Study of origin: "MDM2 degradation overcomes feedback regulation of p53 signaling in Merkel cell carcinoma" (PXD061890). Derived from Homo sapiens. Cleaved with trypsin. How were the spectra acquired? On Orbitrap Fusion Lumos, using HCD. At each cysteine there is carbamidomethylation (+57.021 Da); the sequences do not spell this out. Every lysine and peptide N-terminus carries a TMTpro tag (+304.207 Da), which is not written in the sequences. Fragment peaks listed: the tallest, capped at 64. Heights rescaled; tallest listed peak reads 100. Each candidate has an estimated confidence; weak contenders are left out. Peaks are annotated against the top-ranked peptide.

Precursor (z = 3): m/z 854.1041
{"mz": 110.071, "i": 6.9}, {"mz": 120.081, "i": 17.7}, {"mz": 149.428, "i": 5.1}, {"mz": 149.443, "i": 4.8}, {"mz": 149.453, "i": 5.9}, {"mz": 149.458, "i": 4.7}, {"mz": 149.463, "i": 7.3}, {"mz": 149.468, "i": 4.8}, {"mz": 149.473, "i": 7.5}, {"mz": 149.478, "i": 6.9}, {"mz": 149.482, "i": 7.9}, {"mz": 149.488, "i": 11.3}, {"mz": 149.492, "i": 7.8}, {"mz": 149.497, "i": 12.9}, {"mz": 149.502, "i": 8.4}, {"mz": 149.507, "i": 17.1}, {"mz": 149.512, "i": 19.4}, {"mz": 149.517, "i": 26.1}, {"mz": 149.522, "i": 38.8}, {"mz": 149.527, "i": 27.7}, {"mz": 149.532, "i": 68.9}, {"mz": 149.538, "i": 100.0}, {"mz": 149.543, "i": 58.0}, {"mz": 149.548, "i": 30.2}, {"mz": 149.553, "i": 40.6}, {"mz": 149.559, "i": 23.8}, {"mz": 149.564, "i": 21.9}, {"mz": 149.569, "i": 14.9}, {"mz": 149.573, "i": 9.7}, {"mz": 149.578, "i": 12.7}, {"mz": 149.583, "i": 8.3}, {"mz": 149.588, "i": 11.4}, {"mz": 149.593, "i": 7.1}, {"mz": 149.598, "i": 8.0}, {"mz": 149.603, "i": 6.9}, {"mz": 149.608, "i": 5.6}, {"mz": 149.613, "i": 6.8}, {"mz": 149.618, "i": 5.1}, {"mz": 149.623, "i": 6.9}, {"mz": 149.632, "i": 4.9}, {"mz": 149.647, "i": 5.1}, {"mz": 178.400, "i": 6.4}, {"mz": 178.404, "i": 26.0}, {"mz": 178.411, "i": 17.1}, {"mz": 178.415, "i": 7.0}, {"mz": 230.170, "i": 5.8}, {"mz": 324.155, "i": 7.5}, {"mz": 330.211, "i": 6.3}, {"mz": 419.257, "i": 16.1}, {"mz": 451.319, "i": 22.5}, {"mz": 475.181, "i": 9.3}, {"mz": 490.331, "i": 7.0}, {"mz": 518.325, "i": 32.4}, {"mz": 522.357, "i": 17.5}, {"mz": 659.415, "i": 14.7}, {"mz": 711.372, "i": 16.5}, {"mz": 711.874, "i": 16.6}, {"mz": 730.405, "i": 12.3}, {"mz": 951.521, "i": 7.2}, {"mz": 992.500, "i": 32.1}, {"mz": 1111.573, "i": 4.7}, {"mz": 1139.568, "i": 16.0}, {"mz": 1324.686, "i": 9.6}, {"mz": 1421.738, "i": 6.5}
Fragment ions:
- imm H, 110.071
- imm F, 120.081
- int(PPE), 324.155
- y3 2+, 330.211
- b1, 419.257
- y1, 451.319
- int(PDFD), 475.181
- a2, 490.331
- b2, 518.325
- y2, 522.357
- y3, 659.415
- y9 2+, 711.372
- y9 2+ isotope, 711.874
- b4, 730.405
- y5, 951.521
- b6, 992.500
- a7, 1111.573
- b7, 1139.568
- y8, 1324.686
- y9, 1421.738
Suggested sequence: NVPDFDFPPEFYEHAK
Confidence: high, 99%
Modified residues: only the fixed ones
Calculated mass: 2559.2931 Da
Precursor mass error: -1.0 ppm
Intensity explained: 27%
Backbone bonds with an ion: 10 of 15
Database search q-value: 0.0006
Source protein: Guanine nucleotide-binding protein G(s) subunit alpha isoforms short (GNAS, P63092)
Protein positions: 136-151
Organism: Homo sapiens
Measured neutral mass: 2559.290 Da
Specificity: one end was not made by the enzyme
Order not shown by the fragments: P3-D4, F5-D6, P9-F11, Y12-E13